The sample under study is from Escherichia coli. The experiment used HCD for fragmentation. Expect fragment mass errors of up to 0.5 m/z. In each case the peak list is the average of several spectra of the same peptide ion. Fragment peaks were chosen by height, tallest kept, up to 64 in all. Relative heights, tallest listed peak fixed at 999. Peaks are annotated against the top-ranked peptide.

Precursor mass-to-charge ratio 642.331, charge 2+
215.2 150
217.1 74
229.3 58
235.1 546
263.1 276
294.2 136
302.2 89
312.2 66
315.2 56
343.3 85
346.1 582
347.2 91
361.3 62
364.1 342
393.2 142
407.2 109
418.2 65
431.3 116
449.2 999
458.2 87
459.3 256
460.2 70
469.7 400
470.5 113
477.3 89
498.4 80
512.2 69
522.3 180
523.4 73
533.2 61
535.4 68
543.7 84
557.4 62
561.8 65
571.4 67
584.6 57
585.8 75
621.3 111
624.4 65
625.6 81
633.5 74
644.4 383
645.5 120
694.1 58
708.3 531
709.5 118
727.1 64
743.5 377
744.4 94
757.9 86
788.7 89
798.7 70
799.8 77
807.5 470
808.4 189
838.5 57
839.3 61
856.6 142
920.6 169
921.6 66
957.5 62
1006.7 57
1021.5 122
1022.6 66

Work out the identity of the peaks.
235.1 = a2, 263.1 = b2, 294.2 = y2, 302.2 = y5-H2O++, 346.1 = b3-H2O, 364.1 = b3, 407.2 = y3, 459.3 = b4-H2O, 477.3 = b4, 522.3 = y4, 523.4 = y4 M+1, 621.3 = y5, 708.3 = y6, 709.5 = y6 M+1, 807.5 = y7, 808.4 = y7 M+1, 920.6 = y8, 921.6 = y8 M+1, 1021.5 = y9, 1022.6 = y9 M+1

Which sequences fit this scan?
DFTLVSVDLM[+15.9949]K
Match confidence: 0.99

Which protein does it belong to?
Glutathione S-transferase GstA (gstA, P0A9D2), residues 24 to 34.

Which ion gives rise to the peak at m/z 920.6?
m/z 920.6 = y8; the last 8 residues (LVSVDLMK), charge 1+.

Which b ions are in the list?
b2, b3 and b4.